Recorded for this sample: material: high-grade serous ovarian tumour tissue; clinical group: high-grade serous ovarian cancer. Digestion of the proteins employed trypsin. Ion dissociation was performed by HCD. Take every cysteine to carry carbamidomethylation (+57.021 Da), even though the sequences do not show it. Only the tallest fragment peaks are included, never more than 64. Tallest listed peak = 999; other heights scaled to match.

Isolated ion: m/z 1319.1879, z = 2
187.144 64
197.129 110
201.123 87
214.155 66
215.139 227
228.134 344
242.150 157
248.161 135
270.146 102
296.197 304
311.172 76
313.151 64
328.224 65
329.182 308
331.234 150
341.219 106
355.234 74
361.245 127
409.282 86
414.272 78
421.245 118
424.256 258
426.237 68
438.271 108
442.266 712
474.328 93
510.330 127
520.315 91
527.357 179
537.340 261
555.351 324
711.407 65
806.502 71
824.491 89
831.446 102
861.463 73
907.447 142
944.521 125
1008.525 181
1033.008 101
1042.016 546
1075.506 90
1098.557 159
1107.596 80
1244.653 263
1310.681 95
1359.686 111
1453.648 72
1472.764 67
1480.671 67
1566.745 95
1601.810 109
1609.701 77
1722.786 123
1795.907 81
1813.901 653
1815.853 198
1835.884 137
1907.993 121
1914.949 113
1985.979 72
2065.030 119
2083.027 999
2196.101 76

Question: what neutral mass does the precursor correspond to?
2636.361 Da. Working: subtract the proton mass 1.00728 from the m/z, then multiply by 2.

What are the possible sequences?
LTVQLPATPDEIDHVFEEELLTK
Confidence: 99%

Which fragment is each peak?
2083.027 -> y18, 442.266 -> b4, 1813.901 -> y15, 1042.016 -> y18(2+), 228.134 -> int. VQ, 555.351 -> b5, 329.182 -> int. TVQ, 296.197 -> b3-H2O, 1244.653 -> y10, 537.340 -> b5-H2O, 424.256 -> b4-H2O, 215.139 -> b2, 1008.525 -> y8, 527.357 -> a5, 1098.557 -> y19(2+), 242.150 -> int. QL, 907.447 -> y15(2+), 248.161 -> y2, 361.245 -> y3, 2065.030 -> y18-H2O, 1914.949 -> y16, 1359.686 -> y11, 197.129 -> b2-H2O, 1601.810 -> y13, 438.271 -> int. VQLP, 341.219 -> int. VQL, 270.146 -> int. PAT, 1033.008 -> y18-H2O(2+), 1310.681 -> p-NH3(2+), 474.328 -> y4, 824.491 -> b8, 201.123 -> int. TV, 1107.596 -> y9, 414.272 -> a4, 311.172 -> int. TVQ-H2O, 2196.101 -> y19, 861.463 -> y7, 1985.979 -> y17, 1472.764 -> y12, 214.155 -> int. QL-CO, 328.224 -> int. LLT, 187.144 -> a2

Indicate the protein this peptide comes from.
Protein mono-ADP-ribosyltransferase PARP14 (PARP14, Q460N5), residues 85 to 107.

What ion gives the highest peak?
The identity of the m/z 2083.027 peak is y18: the last 18 residues (PATPDEIDHVFEEELLTK), charge 1+.

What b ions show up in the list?
b2, b4, b5 and b8.

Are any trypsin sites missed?
None present.